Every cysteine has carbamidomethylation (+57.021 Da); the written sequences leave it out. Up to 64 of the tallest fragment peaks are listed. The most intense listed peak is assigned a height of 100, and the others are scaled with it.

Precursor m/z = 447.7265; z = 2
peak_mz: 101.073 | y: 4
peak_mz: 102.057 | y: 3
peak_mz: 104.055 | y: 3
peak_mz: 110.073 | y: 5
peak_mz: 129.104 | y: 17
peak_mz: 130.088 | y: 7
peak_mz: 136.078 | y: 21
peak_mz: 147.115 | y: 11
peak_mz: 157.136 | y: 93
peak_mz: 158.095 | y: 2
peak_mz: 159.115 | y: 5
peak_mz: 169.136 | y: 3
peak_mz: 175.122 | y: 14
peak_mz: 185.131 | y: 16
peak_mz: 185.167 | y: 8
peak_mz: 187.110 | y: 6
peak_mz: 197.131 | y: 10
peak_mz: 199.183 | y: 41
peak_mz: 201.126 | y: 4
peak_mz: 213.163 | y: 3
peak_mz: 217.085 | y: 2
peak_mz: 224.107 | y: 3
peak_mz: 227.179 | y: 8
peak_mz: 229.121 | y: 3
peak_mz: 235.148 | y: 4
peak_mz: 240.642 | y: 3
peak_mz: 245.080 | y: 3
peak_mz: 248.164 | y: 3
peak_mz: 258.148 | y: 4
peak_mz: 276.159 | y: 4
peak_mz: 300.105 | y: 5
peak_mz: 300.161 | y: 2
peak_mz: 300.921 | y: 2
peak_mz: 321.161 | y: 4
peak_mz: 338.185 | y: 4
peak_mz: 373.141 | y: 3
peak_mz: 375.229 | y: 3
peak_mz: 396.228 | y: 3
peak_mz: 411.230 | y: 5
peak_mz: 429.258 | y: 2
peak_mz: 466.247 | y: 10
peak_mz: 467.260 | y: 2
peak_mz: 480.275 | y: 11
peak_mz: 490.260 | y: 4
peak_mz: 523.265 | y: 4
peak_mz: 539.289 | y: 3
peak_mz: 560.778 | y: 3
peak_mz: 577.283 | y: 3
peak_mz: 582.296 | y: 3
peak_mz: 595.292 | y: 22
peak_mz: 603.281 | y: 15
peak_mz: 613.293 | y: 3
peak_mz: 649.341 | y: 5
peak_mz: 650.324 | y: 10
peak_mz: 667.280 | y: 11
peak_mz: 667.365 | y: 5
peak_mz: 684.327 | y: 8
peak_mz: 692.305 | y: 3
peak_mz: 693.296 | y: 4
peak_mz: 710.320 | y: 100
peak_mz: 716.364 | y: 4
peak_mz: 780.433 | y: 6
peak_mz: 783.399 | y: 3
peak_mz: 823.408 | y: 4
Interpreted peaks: 101.073 is Imm-Q; 102.057 is Imm-E; 136.078 is Imm-Y; 157.136 is a2; 158.095 is y1-NH3; 175.122 is y1; 185.131 is b2; 201.126 is int. ID-CO; 217.085 is int. DE-CO; 229.121 is int. ID; 245.080 is int. DE; 300.161 is b3; 321.161 is y2-NH3; 338.185 is y2; 373.141 is int. DEQ; 466.247 is y3; 577.283 is y4-H2O; 595.292 is y4; 692.305 is y5-H2O; 693.296 is y5-NH3; 710.320 is y5; 823.408 is y6
Best hit: AIDEQYR (99%)
PTMs: none; Formula: C38H59N11O14; Protein's organism: Carnobacterium maltaromaticum; Peptide ends: one end was not made by the enzyme; Order not shown by the fragments: none

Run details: Sample details: material: bacterial cells; medium: meat simulation medium; time: exponential growth phase. Protease used: trypsin. Note that the data were acquired on Q Exactive HF-X with HCD fragmentation.